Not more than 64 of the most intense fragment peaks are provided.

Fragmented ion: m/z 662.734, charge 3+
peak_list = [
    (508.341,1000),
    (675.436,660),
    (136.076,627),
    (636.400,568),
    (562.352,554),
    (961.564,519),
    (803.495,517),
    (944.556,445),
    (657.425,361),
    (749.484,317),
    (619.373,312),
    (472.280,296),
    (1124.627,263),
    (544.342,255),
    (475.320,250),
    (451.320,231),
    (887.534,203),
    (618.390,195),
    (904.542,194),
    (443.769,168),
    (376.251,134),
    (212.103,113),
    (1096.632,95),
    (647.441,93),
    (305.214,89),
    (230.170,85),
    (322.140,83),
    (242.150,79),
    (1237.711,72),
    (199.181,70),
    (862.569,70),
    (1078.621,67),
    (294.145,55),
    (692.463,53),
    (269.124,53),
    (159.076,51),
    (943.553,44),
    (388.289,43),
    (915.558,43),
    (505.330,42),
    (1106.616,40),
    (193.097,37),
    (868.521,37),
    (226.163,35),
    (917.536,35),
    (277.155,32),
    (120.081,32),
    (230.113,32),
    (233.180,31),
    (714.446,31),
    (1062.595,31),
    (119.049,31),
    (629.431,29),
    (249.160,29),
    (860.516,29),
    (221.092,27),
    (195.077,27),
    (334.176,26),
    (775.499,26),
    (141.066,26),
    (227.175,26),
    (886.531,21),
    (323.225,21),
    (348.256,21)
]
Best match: (tmtpro)-AVSIQTGYLIQGK(tmtpro)
Probability: 99%
Competing matches: none close
Modifications: a TMTpro tag on the N-terminus and a TMTpro tag on K13 | Molecular formula: C78[13C]14H154N18[15N]4O25 | Calculated mass: 1985.1807 Da | Matched intensity: 81% | Protein match: START domain-containing protein 10 (STARD10, A0A9F2N948) | Protein's organism: Python bivittatus | Observed mass: 1985.180 Da | Order not fixed by the main ion series: none
Peak labels:
451.32 → y1
226.16 → y1++
508.34 → y2
636.40 → y3
749.48 → y4
862.57 → y5
376.25 → b1
475.32 → b2
562.35 → b3
675.44 → b4
803.50 → b5
904.54 → b6
961.56 → b7
1124.63 → b8
1237.71 → b9
618.39 → y3-H2O
619.37 → y3-NH3
544.34 → b3-H2O
657.43 → b4-H2O
886.53 → b6-H2O
943.55 → b7-H2O
1106.62 → b8-H2O
348.26 → a1
647.44 → a4
775.50 → a5
1096.63 → a8
141.07 → int(TG-H2O)
159.08 → int(TG)
193.10 → int(GY-CO)
199.18 → int(LI-CO)
212.10 → int(QT-H2O)
221.09 → int(GY)
227.18 → int(LI)
230.11 → int(QT)
242.15 → int(IQ)
249.16 → int(YL-CO)
277.16 → int(YL)
322.14 → int(TGY)
334.18 → int(GYL)
136.08 → immonium Y
305.21 → intact tag

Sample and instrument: Species of origin: Python bivittatus. Recorded for this sample: material: heart ventricle tissue; mixed: pooled feeding timepoints (TMT multiplex). Proteolysis was carried out with trypsin. Data were collected on Q Exactive HF-X. Processing: isotope clusters collapsed and converted to charge 1; other peaks left as measured.